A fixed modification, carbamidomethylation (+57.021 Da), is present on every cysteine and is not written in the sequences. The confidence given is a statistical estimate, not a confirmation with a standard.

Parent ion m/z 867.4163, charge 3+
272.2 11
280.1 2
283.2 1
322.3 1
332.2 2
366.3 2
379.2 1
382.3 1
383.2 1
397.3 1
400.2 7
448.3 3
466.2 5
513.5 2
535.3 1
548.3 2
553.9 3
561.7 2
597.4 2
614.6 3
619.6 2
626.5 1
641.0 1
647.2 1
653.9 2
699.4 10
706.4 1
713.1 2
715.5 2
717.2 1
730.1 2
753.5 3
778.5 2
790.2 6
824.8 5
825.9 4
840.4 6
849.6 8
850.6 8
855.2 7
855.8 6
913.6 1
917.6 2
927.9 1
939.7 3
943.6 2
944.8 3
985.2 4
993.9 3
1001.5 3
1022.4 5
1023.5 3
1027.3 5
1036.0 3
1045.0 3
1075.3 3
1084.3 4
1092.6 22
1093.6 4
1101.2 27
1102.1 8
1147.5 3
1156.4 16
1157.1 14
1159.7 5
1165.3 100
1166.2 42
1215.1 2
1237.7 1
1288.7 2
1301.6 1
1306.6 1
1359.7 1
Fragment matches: y2 +PR 272.2, y3 +Q 400.2, y8 1022.4, y18^2 1027.3, y19^2 +N 1084.3, b17^2 943.6, b18^2 +T 993.9, b20^2 +TL 1101.2, b21^2 +Q 1165.3, y5-17 597.4, b12-18 1288.7, b21-18^2 or b21-17^2 1156.4, y8 M+1 1023.5
Candidate peptides:
#1 HQPANAQIGLM[Oxidation]EGNTFCTTLQPR | 99%
Calculated mass: 2599.2271 Da
Error: -0.0 ppm
Intensity explained: 44%
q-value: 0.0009
From protein: Transformation/transcription domain-associated protein (TRRAP, Q9Y4A5)
Organism: Homo sapiens
Neutral mass: 2599.227 Da
Residues whose order the peaks leave open: H1-A4, A6-T15, F16-C17, T19-L20, P22-R23

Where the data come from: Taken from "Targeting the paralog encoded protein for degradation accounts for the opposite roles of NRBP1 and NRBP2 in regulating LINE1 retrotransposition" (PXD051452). Origin (species): Homo sapiens. The sample: strain: MCF-7; material: cells; extract: immunoprecipitate, in-gel trypsin digest. The enzyme used for digestion was trypsin. MS2 resolution: low (0.5 m/z tolerance).